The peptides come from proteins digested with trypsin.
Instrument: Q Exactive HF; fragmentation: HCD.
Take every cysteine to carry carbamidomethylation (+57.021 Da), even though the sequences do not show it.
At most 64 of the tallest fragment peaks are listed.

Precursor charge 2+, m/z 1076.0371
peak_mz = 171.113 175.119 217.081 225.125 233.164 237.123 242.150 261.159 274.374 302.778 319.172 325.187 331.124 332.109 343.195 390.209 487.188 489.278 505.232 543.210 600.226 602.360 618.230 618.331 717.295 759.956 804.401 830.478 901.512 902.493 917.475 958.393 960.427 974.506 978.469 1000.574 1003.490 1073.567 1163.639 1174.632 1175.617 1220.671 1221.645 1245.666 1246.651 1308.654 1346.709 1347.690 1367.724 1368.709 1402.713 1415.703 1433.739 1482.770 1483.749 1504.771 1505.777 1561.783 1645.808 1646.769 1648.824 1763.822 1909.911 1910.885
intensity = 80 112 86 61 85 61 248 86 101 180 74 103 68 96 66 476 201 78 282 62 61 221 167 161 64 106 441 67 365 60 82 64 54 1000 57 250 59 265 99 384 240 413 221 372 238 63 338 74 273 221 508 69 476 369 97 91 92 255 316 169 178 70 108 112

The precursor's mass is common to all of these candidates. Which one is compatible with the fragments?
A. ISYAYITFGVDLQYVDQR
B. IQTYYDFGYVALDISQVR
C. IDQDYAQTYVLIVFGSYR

The answer is B.

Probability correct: 0.99
Fragment assignments:
m/z 1220.671: y11
m/z 1482.770: y13
m/z 901.512: y8
m/z 1645.808: y14
m/z 1367.724: y12
m/z 1000.574: y9
m/z 242.150: b2
m/z 602.360: y5
m/z 175.119: y1
m/z 1909.911: y16
m/z 325.187: b3-H2O
m/z 1163.639: y10
m/z 489.278: y4
m/z 830.478: y7
m/z 343.195: b3
m/z 543.210: int. TYYD
m/z 225.125: b2-NH3
Looks chimeric with: VASEDSGASTATVGLWIDAGSR (2+, m/z 1075.52): b2 171.113, y3 319.172, y4 390.209, y5 505.232, y7 804.401, y8 917.475, y9 974.506, y10 1073.567, y13 1346.709, y14 1433.739, y15 1504.771, y17 1648.824